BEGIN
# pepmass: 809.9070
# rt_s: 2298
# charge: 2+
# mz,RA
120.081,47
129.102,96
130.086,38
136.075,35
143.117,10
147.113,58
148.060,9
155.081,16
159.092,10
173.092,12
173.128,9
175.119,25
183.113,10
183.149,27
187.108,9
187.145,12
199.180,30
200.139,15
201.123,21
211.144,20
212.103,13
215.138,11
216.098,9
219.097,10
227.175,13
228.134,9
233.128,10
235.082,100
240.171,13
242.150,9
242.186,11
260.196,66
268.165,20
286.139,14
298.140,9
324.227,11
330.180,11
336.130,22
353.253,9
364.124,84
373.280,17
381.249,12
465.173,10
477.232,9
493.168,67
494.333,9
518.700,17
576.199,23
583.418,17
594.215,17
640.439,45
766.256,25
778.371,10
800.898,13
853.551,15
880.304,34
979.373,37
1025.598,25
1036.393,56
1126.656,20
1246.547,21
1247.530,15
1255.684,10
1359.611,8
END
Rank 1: HN[-17.0265]EETGDNVGPLIIK (leaning)
Neutral mass: 1617.799 Da
Interpreted peaks:
y1+ 147.113
y2+ 260.196
y3+ 373.280
y5+ 583.418
y6+ 640.439
y8+ 853.551
y10+ 1025.598
y12+ 1255.684
b2+ 235.082
b3+ 364.124
b4+ 493.168
b5+ 594.215
b7+ 766.256
b8+ 880.304
b9+ 979.373
b10+ 1036.393
b10++ 518.700
b13+ 1359.611
y1-H2O+ 129.102
y1-NH3+ 130.086
y2-H2O+ 242.186
b5-H2O+ 576.199
a3+ 336.130
a4+ 465.173
parent-H2O++ 800.898
GP internal 155.081
PL-CO internal 183.149
LI-CO internal 199.180
PL internal 211.144
LI internal 227.175
GPL internal 268.165
PLI internal 324.227
GPLI internal 381.249

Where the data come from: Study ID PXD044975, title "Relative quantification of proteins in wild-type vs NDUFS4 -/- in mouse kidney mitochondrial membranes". Organism: Mus musculus. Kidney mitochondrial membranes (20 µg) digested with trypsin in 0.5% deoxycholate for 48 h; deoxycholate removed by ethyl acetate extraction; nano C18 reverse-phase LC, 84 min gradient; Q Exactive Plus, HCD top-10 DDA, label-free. Proteins were proteolysed with trypsin. Fragmentation = HCD.